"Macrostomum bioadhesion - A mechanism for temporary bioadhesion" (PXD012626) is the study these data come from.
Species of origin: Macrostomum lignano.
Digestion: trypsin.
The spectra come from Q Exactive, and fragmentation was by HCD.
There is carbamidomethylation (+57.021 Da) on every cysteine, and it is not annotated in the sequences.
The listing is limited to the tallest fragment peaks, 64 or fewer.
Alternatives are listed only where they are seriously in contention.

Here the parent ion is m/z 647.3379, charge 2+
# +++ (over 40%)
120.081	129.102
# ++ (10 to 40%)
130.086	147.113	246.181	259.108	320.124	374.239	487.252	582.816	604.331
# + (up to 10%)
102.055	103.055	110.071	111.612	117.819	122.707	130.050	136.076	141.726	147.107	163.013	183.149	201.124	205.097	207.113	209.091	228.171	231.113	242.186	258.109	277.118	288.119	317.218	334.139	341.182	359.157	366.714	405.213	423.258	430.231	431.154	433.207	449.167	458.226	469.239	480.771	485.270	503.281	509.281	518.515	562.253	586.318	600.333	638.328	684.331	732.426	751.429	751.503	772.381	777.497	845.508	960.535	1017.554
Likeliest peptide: (+42.01)-SFGDLKTEGAVK [near certain, 99%]
Molecular formula: C57H92N14O20
Explained intensity: 87%
Backbone bonds with an ion: 11 of 11
Neutral mass: 1292.661 Da
Labelled peaks:
a(1): 102.055
immonium F: 120.081
y(1)-H2O: 129.102
b(1): 130.050
y(1)-NH3: 130.086
y(1): 147.113
FG internal: 205.097
y(2)-H2O: 228.171
LK internal: 242.186
y(2): 246.181
EGA internal: 258.109
b(2)-H2O: 259.108
b(2): 277.118
TEG internal: 288.119
y(3): 317.218
FGD internal: 320.124
b(3): 334.139
TEGA internal: 359.157
y(7)^2+: 366.714
y(4): 374.239
y(8)^2+: 423.258
b(4)-H2O: 431.154
FGDL internal: 433.207
b(4): 449.167
y(9)^2+: 480.771
y(5)-H2O: 485.270
y(5): 503.281
y(10)^2+: 509.281
b(5): 562.253
y(11)^2+: 582.816
y(6)-H2O: 586.318
y(6): 604.331
p-H2O^2+: 638.328
y(7): 732.426
y(8): 845.508
y(9): 960.535
y(10): 1017.554